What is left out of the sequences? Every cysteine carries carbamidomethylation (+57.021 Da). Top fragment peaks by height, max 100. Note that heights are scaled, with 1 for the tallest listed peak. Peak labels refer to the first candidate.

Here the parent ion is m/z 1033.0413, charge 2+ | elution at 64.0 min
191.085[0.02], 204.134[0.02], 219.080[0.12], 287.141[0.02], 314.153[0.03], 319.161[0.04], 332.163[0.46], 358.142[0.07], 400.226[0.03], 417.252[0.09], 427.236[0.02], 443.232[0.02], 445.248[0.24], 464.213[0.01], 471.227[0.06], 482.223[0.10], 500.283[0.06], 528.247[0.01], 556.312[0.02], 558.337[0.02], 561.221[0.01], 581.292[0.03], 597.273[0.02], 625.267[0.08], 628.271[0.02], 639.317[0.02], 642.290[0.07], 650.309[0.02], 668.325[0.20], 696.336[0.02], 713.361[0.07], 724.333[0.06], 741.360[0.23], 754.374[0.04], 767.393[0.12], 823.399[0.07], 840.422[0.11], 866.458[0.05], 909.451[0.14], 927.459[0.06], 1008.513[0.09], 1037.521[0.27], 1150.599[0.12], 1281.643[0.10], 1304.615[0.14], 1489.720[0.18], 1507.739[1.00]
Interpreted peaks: 1507.739 y14, 332.163 b3, 1037.521 y10, 445.248 b4, 668.325 y6, 1489.720 y14-H2O, 767.393 y7, 219.080 b2, 1150.599 y11, 1281.643 y12, 482.223 y4, 417.252 a4, 642.290 internal PEMIGN, 358.142 internal PEM, 471.227 internal IPEM, 866.458 y8, 319.161 y3, 754.374 y14^2+, 581.292 y5, 314.153 b3-H2O, 427.236 b4-H2O, 650.309 y6-H2O, 191.085 a2, 558.337 b5, 204.134 y2, 528.247 internal PEMIG, 464.213 y4-H2O
Ranked matches:
#1 SMLIIPEMIGNVVSVYN[Deamidated]GK (0.99)
Precursor error: +2.2 ppm | Matched intensity: 73% | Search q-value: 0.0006 | From protein: 40S ribosomal protein S15 (PPAR00522_LOCUS2500, A0A7S0UPX5) | Residues: 93-111 | Measured neutral mass: 2064.068 Da | Residues the ladder does not order: S1-M2, P6-E7, G10-N11, G18-K19

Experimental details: Biological source: Polytomella sp. SAG 198.80. Recorded for this sample: strain: SAG 198.80; material: cells; medium: HBP medium with butyrate (1 gC/L); time: exponential growth phase. Digested with trypsin. Instrument: Q Exactive HF.